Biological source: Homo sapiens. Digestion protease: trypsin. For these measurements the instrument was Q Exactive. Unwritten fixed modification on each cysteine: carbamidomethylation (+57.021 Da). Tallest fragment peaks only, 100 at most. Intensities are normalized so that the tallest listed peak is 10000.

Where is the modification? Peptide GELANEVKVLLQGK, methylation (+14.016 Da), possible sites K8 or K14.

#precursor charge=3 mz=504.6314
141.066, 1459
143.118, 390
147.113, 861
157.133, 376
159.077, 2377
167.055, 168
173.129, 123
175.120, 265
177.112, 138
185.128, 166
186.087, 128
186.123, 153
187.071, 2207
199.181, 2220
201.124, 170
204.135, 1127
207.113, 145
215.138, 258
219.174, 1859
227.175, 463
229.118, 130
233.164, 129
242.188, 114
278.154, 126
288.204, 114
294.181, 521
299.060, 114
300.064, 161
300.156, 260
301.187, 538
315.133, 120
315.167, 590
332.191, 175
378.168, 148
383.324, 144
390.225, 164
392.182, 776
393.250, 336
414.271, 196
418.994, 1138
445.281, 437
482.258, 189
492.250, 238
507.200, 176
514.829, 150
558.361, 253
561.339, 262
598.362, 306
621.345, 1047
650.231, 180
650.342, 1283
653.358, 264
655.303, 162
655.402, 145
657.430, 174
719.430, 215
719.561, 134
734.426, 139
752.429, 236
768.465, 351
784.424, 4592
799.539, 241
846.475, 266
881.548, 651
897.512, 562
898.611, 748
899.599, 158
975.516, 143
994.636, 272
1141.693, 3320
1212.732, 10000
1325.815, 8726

Agreement with y1 at 147.113, y2 at 204.135 and y4 at 445.281 is found for K8 but not for K14. The modification is placed on K8, which gives GELANEVK(me)VLLQGK.

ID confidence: 90%
Interpreted peaks: 147.11: y1; 157.13: internal-LA-CO; 159.08: a2; 185.13: internal-LA; 186.09: internal-AN; 186.12: y2-H2O; 187.07: b2; 199.18: internal-LL-CO; 201.12: internal-EV-CO; 204.14: y2; 227.18: internal-LL; 229.12: internal-EV; 242.19: internal-VK(me); 300.16: b3; 315.17: y3-NH3; 332.19: y3; 445.28: y4; 558.36: y5; 598.36: y11-NH3++; 657.43: y6; 799.54: y7; 898.61: y8; 1141.69: y10; 1212.73: y11; 1325.82: y12